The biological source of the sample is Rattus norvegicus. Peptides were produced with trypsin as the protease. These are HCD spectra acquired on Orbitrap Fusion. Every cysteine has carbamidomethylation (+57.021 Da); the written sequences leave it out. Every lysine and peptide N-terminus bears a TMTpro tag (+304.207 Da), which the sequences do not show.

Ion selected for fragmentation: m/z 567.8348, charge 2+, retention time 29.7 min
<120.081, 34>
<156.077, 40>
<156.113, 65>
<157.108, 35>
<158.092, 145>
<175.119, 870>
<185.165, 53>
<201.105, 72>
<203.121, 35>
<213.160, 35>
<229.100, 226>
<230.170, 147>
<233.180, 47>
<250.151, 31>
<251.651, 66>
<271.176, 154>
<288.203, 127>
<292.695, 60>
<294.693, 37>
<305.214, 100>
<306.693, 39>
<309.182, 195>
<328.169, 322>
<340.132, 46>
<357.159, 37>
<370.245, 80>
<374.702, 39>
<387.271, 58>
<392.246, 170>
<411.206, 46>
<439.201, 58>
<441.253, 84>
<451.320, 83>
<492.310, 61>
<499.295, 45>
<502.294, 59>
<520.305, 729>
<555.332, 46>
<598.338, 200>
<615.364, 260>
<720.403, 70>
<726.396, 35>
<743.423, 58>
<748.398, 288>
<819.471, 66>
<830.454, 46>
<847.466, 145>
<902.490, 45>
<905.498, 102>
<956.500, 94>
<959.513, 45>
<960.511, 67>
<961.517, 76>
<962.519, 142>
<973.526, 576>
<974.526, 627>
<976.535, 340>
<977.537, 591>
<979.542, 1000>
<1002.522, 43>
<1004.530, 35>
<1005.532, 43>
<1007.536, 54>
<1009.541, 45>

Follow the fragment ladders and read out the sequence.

In neutral form, the 2+ precursor at m/z 567.8348 has a mass of 1133.655 Da.

With water plus a proton (19.018) as the starting point, the y ladder from the C-terminus reads:
y1 175.119: +156.101 = R
y2 288.203: +113.084 = L/I
y3 387.271: +99.068 = V
y5 615.364: +228.093 = a gap that fits D + L/I, or E + V, or M + P, or N + N (order open)
y6 743.423: +128.059 = Q
The last y ion falls 391.24 short of MH+, which corresponds to S with the terminal +304.21

The b series is read from the N-terminus and starts from a proton (1.007):
b1 392.246: +391.239 = S with the terminal +304.21
b2 520.305: +128.059 = Q
b4 748.398: +228.093 = a gap that fits D + L/I, or E + V, or M + P, or N + N (order open)
b5 847.466: +99.068 = V
From the last b ion to the whole peptide (MH+ - H2O): 269.19 = a gap that fits L/I + R (order open)

The steps fix SQ[gap 228.093]VLR, where a mass stands for residues that they leave open. Leu and Ile weigh the same, so both are written L.

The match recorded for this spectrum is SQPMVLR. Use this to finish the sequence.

- PM: calculated 228.093, observed 228.093
The peptide's calculated mass is 1133.655 Da.

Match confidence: 99%
Annotation: 175.119 y1, 288.203 y2, 387.271 y3, 615.364 y5, 743.423 y6, 392.246 b1, 520.305 b2, 748.398 b4, 847.466 b5, 157.108 y1-H2O, 158.092 y1-NH3, 271.176 y2-NH3, 370.245 y3-NH3, 598.338 y5-NH3, 726.396 y6-NH3, 502.294 b2-H2O, 492.310 a2, 720.403 a4, 819.471 a5, 328.169 int. PMV, 357.159 int. QPM, 441.253 int. PMVL, 305.214 intact tag